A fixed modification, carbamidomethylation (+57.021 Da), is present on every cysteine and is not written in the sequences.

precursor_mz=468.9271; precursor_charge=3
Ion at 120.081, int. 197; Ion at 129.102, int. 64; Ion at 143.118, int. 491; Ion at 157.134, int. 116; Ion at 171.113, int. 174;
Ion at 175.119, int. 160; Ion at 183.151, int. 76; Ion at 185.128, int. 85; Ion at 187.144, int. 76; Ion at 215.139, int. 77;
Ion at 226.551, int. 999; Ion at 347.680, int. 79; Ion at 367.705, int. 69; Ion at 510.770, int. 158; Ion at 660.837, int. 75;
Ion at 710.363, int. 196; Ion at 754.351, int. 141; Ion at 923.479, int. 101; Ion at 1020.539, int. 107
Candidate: AVLTPNVMEFKR
Confidence in the match: 90%
Could also be: none close
Mods: none
Elemental formula: C63H105N17O17S
Calculated monoisotopic mass: 1403.7595 Da
Precursor error: -0.0 ppm
Backbone bonds with an ion: 5 of 11
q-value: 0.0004
Neutral mass: 1403.759 Da
Peak labels:
175.12  y1+
710.36  y5+
923.48  y7+
1020.54  y8+
510.77  y8++
171.11  b2+
143.12  a2+
187.14  int. LT-CO
215.14  int. LT
120.08  imm F

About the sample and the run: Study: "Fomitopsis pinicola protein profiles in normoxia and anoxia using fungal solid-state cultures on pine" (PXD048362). Sample: Fomitopsis pinicola. The enzyme used for digestion was trypsin. Data acquired on Orbitrap Exploris 480.